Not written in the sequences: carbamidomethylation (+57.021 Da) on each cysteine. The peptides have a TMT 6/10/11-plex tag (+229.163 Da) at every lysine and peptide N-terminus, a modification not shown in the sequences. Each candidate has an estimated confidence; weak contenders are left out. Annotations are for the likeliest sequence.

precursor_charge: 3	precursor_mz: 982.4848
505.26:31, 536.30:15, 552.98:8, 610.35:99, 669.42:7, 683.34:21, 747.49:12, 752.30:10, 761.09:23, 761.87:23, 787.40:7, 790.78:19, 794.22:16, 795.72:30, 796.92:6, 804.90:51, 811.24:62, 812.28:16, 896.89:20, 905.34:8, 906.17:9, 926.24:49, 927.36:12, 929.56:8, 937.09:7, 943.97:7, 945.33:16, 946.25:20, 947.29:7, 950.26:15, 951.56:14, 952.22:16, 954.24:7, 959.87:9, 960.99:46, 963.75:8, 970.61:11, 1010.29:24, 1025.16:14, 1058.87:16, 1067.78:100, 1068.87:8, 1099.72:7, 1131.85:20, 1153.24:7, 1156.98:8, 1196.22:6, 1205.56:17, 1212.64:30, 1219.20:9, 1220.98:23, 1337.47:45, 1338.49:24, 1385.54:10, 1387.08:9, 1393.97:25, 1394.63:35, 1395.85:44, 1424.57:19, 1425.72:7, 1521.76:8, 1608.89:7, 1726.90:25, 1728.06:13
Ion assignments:
536.30  y(2)
683.34  y(3)
811.24  y(4)
926.24  y(5)
1337.47  y(9)
669.42  y(9)++
1424.57  y(10)
1726.90  y(13)
1156.98  y(16)++
1220.98  y(17)++
505.26  b(2)
747.49  b(4)
552.98  b(5)++
610.35  b(6)++
1521.76  b(9)
1608.89  b(10)
804.90  b(10)++
896.89  b(12)++
960.99  b(13)++
1010.29  b(14)++
1067.78  b(15)++
1131.85  b(16)++
1205.56  b(17)++
752.30  b(9)-H2O++
795.72  b(10)-H2O++
1058.87  b(15)-H2O++
812.28  y(4) isotope
927.36  y(5) isotope
1338.49  y(9) isotope
1425.72  y(10) isotope
1728.06  y(13) isotope
Peptide: CDQNKDSSQSPSQVDQFCK (confidence 99%)
Monoisotopic mass: 2944.4264 Da | Intensity explained: 65% | Bonds covered: 13 of 18 | Protein: Ras-related protein Rab-32 (RAB32, Q13637) | Location: 145-163 | Organism: Homo sapiens

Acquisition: The sample originates from Homo sapiens. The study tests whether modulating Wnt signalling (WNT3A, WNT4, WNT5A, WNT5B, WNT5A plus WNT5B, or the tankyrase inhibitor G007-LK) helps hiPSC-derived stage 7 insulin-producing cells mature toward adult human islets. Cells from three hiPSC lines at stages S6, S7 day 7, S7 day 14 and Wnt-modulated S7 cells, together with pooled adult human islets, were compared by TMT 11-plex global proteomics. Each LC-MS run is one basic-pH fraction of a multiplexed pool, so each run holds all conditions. Experimental condition: run type: fraction series; material: hiPSC-derived pancreatic endocrine cells and adult pancreatic islets (mixed in TMT pool); extract: basic pH reversed-phase peptide fraction. The proteins underwent trypsin digestion. MS instrument: Orbitrap Fusion | fragmentation: CID. Fragment m/z values are accurate only to about 0.5.